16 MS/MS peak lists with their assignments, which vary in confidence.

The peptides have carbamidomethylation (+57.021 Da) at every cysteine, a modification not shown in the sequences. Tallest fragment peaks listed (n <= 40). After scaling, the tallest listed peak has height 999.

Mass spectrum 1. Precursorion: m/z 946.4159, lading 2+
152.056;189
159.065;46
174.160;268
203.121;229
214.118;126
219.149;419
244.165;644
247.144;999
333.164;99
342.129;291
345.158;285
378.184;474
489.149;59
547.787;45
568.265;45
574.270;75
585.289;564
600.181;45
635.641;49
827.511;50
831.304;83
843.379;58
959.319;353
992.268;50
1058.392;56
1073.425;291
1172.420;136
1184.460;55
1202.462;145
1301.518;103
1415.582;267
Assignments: {"244.165": "y2", "585.289": "y5", "843.379": "y7", "1073.425": "y9", "1202.462": "y10", "1415.582": "y12", "247.144": "b2", "378.184": "b3", "568.265": "y5-NH3", "1184.460": "y10-H2O", "574.270": "b5-NH3", "219.149": "a2", "214.118": "internal-VN", "342.129": "internal-PED", "345.158": "internal-MVN", "489.149": "internal-EDDE"}
Sequence: FVMVNVEDDEEPEDPK, 99%
Order not shown by the fragments: F1-V2, N5-V6, P12-D14, P15-K16

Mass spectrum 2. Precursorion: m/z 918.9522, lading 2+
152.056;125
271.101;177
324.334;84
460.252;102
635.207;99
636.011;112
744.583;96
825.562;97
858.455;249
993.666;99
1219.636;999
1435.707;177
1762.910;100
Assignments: {"460.252": "y4", "858.455": "y8", "1219.636": "y11", "1435.707": "y13", "271.101": "b3-H2O"}
Sequence: NSSIDTPYTPTTVTPSR, 90%
Order not shown by the fragments: N1-I4, D5-T6, P7-T9, P10-V13, T14-R17

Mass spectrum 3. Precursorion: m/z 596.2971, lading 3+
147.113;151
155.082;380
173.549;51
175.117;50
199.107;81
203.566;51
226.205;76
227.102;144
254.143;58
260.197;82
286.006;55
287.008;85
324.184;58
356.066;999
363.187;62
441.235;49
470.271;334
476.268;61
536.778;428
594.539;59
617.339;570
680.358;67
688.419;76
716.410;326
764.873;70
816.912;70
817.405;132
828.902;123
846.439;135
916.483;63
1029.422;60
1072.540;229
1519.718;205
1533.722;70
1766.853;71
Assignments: {"147.113": "y1", "260.197": "y2", "680.358": "y6", "916.483": "y8", "1519.718": "y14", "816.912": "y15++", "155.082": "b2"}
Sequence: GPLGSSGWEHVFSGEIK, 90%
Order not shown by the fragments: G1-P2, G4-E9, H10-V11, F12-E15

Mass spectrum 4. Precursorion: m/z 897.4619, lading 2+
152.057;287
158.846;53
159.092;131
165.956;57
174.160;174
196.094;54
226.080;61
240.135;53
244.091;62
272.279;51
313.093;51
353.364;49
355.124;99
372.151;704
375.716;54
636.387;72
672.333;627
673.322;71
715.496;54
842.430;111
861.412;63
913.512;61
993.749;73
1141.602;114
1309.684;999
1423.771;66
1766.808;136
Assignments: {"672.333": "y6", "842.430": "y8", "1141.602": "y10", "1309.684": "y12", "244.091": "b2", "372.151": "b3", "226.080": "b2-H2O", "355.124": "b3-NH3", "159.092": "imm. W"}
Sequence: NEQLPAWLGLPNNAEK, 90%
Order not shown by the fragments: N1-E2, P5-A6, W7-L8, G9-L10, P11-K16

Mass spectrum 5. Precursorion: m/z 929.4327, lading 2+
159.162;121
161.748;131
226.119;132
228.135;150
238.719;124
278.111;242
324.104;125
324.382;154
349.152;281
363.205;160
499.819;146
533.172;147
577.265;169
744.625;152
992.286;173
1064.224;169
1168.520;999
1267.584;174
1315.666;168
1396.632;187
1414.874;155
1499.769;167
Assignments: {"1168.520": "y9", "1267.584": "y10", "1396.632": "y11", "228.135": "b3", "278.111": "internal-GGY", "349.152": "internal-GGYA"}
Sequence: IGGYAEVMQEELDFEK, 90%
Order not shown by the fragments: I1-G3, Y4-A5, M8-K16

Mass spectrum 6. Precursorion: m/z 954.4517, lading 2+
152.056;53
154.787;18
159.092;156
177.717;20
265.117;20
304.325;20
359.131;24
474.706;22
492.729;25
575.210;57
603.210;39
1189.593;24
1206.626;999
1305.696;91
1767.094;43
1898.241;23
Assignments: {"1206.626": "y10", "1305.696": "y11", "603.210": "b5", "1189.593": "y10-NH3", "575.210": "a5", "159.092": "imm. W"}
Sequence: EDDGWVPITTMLNFNR, 60%

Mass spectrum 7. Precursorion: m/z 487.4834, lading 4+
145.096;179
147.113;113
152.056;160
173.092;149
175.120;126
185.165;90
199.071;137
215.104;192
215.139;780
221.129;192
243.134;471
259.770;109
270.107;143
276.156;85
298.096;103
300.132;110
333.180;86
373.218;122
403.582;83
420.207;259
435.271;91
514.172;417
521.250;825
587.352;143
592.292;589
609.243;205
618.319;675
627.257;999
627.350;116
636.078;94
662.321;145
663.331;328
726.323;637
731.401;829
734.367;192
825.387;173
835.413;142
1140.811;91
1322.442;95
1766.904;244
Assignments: {"147.113": "y1", "276.156": "y2", "333.180": "y3", "420.207": "y4", "521.250": "y5", "592.292": "y6", "663.331": "y7", "734.367": "y8", "835.413": "y9", "298.096": "b2", "514.172": "b4", "627.257": "b5", "726.323": "b6", "825.387": "b7", "609.243": "b5-H2O", "145.096": "internal-TA-CO", "173.092": "internal-TA", "215.104": "internal-VD", "215.139": "internal-TL"}
Sequence: CHDTLVVDTATAAATSGEK, 99%
Order not shown by the fragments: C1-H2, D3-T4, D8-A10

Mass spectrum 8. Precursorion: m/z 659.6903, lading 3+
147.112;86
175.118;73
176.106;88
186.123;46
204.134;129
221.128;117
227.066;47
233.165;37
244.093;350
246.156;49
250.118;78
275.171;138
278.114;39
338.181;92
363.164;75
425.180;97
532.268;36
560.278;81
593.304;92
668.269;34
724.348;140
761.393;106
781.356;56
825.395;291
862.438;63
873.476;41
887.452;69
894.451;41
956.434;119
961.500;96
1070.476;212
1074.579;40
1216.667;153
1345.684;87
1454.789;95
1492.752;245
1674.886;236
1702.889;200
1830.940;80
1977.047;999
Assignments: {"147.112": "y1", "204.134": "y2", "275.171": "y3", "1216.667": "y11", "761.393": "b7", "1345.684": "b12", "1492.752": "b13", "1702.889": "b15", "1830.940": "b17", "186.123": "y2-H2O", "1674.886": "a15", "1977.047": "parent"}
Sequence: TAGIFRDEREVAFPIAGK, 90%
Order not shown by the fragments: T1-D7, E8-A12, P14-I15

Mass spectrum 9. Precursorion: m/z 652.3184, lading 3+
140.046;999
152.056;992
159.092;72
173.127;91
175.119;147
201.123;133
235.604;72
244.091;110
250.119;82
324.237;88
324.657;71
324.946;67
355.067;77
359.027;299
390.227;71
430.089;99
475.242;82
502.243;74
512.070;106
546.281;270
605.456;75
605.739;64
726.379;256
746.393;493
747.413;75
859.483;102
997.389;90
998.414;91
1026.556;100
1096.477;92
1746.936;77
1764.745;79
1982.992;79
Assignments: {"175.119": "y1", "475.242": "y3", "546.281": "y4", "746.393": "y6", "859.483": "y7", "997.389": "b10", "1096.477": "b11", "159.092": "imm. W"}
Sequence: DNSAQGHTDAVISLAWNR, 90%
Order not shown by the fragments: D1-A10, S13-L14, W16-N17

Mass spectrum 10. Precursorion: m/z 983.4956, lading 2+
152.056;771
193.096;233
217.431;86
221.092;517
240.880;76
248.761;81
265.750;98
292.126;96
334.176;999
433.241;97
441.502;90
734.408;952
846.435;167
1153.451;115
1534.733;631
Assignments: {"734.408": "y6", "221.092": "b2", "334.176": "b3", "433.241": "b4", "193.096": "a2"}
Sequence: GYLVAQDELDQPLETFK, 90%
Order not shown by the fragments: G1-Y2, A5-Q11, P12-K17

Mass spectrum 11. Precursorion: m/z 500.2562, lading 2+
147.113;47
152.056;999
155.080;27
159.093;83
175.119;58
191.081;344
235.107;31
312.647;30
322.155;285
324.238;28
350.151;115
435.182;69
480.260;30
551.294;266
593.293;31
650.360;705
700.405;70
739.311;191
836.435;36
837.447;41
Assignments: {"175.119": "y1", "480.260": "y4", "551.294": "y5", "650.360": "y6", "836.435": "y7", "350.151": "b2", "322.155": "a2", "159.093": "imm. W"}
Sequence: YWVAFASR, 99%
Order not shown by the fragments: F5-S7

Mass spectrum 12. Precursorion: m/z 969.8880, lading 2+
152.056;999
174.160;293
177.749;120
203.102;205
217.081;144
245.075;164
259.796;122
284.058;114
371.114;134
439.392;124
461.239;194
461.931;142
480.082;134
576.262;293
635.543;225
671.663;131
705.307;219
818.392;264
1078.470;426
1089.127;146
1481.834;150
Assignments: {"461.239": "y4", "576.262": "y5", "705.307": "y6", "818.392": "y7", "1078.470": "y9", "245.075": "b2", "217.081": "a2"}
Sequence: DEEGSDDIEMLEDGEQK, 90%
Order not shown by the fragments: D1-E2, E3-I8, E9-M10, G14-K17

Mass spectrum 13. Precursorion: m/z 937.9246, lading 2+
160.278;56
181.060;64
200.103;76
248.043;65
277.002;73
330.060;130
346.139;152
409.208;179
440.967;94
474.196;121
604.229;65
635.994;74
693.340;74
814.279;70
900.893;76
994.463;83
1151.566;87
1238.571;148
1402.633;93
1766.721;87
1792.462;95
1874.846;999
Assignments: {"409.208": "y3", "693.340": "y5", "1151.566": "y9", "1238.571": "y10", "346.139": "b3", "474.196": "b4", "1874.846": "parent"}
Sequence: [Gln->pyro-Glu]-QYAQYSMLVDHFFDK, 90%
Order not shown by the fragments: Q1-A3, M7-D10, H11-F12, F13-K15

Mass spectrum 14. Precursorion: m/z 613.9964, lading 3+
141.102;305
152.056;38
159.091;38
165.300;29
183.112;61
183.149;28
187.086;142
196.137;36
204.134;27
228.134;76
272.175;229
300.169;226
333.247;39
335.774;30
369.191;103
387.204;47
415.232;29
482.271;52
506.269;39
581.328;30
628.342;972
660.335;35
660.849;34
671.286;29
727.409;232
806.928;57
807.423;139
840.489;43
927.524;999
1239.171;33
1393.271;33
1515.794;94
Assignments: {"204.134": "y2", "660.335": "y12++", "1515.794": "y14", "806.928": "y15++", "228.134": "b2"}
Sequence: LNPPVLGLHDVNFGYGK, 90%
Order not shown by the fragments: L1-N2, P4-V5, L6-Y15, G16-K17

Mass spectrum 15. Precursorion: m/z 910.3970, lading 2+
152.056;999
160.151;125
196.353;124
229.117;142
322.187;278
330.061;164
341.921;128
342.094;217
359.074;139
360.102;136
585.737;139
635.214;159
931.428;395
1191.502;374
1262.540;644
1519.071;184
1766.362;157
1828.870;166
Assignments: {"322.187": "y2", "931.428": "y7", "1191.502": "y9", "1262.540": "y10", "360.102": "b3", "342.094": "b3-H2O"}
Sequence: EDDVVAMEMYLSDFR, 90%
Order not shown by the fragments: E1-D3, M7-E8, M9-D13, F14-R15

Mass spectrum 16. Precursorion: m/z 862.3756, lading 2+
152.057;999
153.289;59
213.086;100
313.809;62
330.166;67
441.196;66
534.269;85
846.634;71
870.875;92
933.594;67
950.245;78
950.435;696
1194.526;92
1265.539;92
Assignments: {"534.269": "y4", "950.435": "y8", "1194.526": "y10", "1265.539": "y11", "330.166": "b3", "213.086": "b2-H2O", "441.196": "b4-H2O"}
Sequence: ETVEAEDPGFDWSNK, 90%
Order not shown by the fragments: E1-V3, E6-D7, P8-D11, W12-K15

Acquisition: organism=Caenorhabditis elegans. Peptides were generated by digestion with trypsin. The data come from Q Exactive. The software merged each recognised isotope cluster into one peak at charge 1.